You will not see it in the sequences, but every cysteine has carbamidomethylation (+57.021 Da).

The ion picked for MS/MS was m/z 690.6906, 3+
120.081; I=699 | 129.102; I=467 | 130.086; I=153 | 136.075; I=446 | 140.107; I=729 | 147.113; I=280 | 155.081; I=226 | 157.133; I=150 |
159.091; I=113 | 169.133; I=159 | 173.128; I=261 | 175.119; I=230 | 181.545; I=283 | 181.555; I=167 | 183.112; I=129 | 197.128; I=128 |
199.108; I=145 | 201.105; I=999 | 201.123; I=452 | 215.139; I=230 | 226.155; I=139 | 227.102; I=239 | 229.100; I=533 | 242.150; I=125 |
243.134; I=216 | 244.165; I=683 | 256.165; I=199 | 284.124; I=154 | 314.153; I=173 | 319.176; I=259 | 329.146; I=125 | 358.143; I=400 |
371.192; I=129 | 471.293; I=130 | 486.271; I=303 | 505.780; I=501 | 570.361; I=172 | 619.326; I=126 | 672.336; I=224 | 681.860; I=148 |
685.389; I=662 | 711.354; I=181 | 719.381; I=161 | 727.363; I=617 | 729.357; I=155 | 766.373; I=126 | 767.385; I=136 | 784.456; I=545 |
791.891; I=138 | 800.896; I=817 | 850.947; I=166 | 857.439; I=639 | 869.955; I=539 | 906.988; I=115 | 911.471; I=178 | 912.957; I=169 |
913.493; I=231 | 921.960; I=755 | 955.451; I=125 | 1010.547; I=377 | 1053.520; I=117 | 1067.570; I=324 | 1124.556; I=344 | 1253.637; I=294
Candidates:
1) ISMPGFK(prop)GEGPEVDVNLPK, 0.90
Modified residues: propionylation on K7 | Chemical formula: C93H148N22O29S | Calculated monoisotopic mass: 2069.0503 Da | Error: -0.2 ppm | Intensity explained: 43% | Bond coverage: 13 of 18 | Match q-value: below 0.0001 | Protein: Neuroblast differentiation-associated protein AHNAK (AHNAK, Q09666) | Organism: Homo sapiens | Residues whose order the peaks leave open: I1-S2, P4-F6, G8-E9, N16-L17
Fragment assignments: 120.081 F immonium, 129.102 y1-H2O, 130.086 y1-NH3, 147.113 y1, 173.128 a2, 183.112 b2-H2O, 201.123 b2, 226.155 y2-H2O, 244.165 y2, 284.124 int EGP, 314.153 b3-H2O, 329.146 int DVN, 371.192 int K(prop)GE, 471.293 y4, 486.271 int PGFK(prop), 505.780 y9++, 570.361 y5, 672.336 int PGFK(prop)GE, 685.389 y6, 719.381 y13++, 784.456 y7, 869.955 y16++, 913.493 y8, 1010.547 y9, 1067.570 y10, 1253.637 y12

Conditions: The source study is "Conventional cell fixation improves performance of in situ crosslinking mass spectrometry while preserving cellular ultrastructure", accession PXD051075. Species in the dataset: Escherichia coli and Homo sapiens. Conditions of this sample: strain: A549; material: cells; treatment: no fixation; dose: 1 mM labeling reagent; time: 30 min labeling; medium: Ham's F-12K with 10% FBS. The digesting enzyme was trypsin. Instrument and fragmentation method: Orbitrap Eclipse, HCD.